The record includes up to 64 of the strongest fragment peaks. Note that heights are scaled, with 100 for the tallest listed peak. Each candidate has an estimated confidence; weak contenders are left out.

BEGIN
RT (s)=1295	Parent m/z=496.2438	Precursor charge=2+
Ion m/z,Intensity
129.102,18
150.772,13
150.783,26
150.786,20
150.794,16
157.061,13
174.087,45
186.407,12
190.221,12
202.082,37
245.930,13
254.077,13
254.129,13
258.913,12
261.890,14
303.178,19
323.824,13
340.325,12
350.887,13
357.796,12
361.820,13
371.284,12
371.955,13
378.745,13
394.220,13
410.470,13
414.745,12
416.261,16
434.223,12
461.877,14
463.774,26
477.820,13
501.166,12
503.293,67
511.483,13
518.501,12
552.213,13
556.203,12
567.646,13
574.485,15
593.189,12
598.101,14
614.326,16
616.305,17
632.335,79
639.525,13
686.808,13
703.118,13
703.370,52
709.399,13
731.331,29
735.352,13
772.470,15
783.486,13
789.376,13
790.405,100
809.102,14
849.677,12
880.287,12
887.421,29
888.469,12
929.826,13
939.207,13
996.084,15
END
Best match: NSSAESLGAR 0.99
Mods: none
Precursor mass error: +0.0 ppm
Protein match: ACT domain-containing protein (CHLRE_13g571300v5, A0A2K3CZS3)
Protein positions: 130-139
Species: Chlamydomonas reinhardtii
Neutral mass: 990.473 Da
Order taken from the database: N1-S2, G8-R10
Identified fragments:
mz,ion
174.087,a2
202.082,b2
303.178,y3
416.261,y4
503.293,y5
614.326,y6-H2O
632.335,y6
703.370,y7
790.405,y8

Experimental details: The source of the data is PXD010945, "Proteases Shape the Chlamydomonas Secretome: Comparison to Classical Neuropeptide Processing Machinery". Sample from Chlamydomonas reinhardtii. Sample conditions: material: soluble secretome of mating gametes; extract: SDS-PAGE gel slice, tryptic digest. Peptides were generated by digestion with trypsin. Instrument: Orbitrap Fusion.